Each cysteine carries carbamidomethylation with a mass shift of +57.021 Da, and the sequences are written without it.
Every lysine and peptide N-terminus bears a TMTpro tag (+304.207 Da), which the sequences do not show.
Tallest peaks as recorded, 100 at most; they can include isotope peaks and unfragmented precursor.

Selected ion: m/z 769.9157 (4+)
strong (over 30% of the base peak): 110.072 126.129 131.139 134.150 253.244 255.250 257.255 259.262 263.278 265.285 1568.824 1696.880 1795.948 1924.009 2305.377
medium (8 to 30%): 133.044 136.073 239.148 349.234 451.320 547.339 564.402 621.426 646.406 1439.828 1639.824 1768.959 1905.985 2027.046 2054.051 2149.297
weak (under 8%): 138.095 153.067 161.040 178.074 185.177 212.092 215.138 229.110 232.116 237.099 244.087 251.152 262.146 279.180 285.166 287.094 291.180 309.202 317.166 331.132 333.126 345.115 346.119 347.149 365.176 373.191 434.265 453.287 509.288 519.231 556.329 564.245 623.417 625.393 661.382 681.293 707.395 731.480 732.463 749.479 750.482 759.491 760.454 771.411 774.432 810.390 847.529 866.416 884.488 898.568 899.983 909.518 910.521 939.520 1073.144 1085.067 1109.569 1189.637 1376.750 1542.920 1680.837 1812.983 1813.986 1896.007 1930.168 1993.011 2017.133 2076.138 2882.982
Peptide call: EIVLSNNDLHEAGVQMLCQGLK
Est. probability: 99%
PTMs: only the fixed ones
Molecular formula: C120[13C]14H224N32[15N]4O41S2
Mass error: -0.2 ppm
Bond coverage: 13 of 21
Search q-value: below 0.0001
Protein match: Ribonuclease inhibitor (Rnh1, A0A061IDQ0)
Location: 207-228
Measured neutral mass: 3075.634 Da
Order not fixed by the main ion series: E1-I2, S5-D8, L9-E11, A12-G13, M16-L17
What each peak is:
110.072 imm(H)
126.129 tag reporter
131.139 tag reporter
133.044 imm(C(cam))
134.150 tag reporter
346.119 int. CQG
373.191 int. QML
451.320 y1
547.339 b2
564.402 y2
621.426 y3
646.406 b3
732.463 y4-NH3
749.479 y4
750.482 y4+i
759.491 b4
909.518 y5
910.521 y5+i
1189.637 b8
1568.824 b11
1696.880 b13
1795.948 b14
1896.007 a15
1905.985 b15-H2O
1924.009 b15

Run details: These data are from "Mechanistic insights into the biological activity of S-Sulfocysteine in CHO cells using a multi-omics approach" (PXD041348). The specimen is from Cricetulus griseus. Sample details: run type: fraction series; strain: CHO-K1 GS; material: cells; extract: tryptic peptides, high pH reversed-phase fraction; fraction: fraction 3. The digesting enzyme was trypsin. Instrument for these spectra: timsTOF Pro.